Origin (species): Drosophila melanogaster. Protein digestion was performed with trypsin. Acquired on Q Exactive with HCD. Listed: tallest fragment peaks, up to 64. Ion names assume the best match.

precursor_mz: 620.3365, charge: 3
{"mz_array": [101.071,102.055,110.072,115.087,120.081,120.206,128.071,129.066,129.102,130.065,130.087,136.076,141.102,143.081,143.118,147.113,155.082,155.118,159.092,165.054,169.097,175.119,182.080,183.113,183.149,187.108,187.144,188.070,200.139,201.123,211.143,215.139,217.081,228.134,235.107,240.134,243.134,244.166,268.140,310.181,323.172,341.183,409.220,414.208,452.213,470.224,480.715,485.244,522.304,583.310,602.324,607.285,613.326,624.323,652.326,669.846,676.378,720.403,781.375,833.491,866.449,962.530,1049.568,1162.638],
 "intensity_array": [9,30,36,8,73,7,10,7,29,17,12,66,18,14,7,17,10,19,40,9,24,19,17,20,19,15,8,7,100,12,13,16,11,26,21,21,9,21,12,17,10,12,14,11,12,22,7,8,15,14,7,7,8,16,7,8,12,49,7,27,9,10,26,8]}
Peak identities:
  200.139 a2
  120.081 immonium F
  720.403 y6
  102.055 immonium E
  833.491 y7
  1049.568 y9
  228.134 b2
  470.224 internal PAATE
  240.134 internal PAA
  175.119 y1
  310.181 y5(2+)
  522.304 y4
  583.310 internal PAATEI
  409.220 y3
  341.183 internal PAAT
  962.530 y8
  1162.638 y10
  602.324 y5-NH3
Best match: NLPAATEISEITPIFSR (high, 99%)
Molecular formula: C83H135N21O27
Mass error: +2.2 ppm
Explained intensity: 42%
Backbone bonds with an ion: 10 of 16
Measured neutral mass: 1857.988 Da
Residues the ladder does not order: N1-L2, P3-E7, F15-S16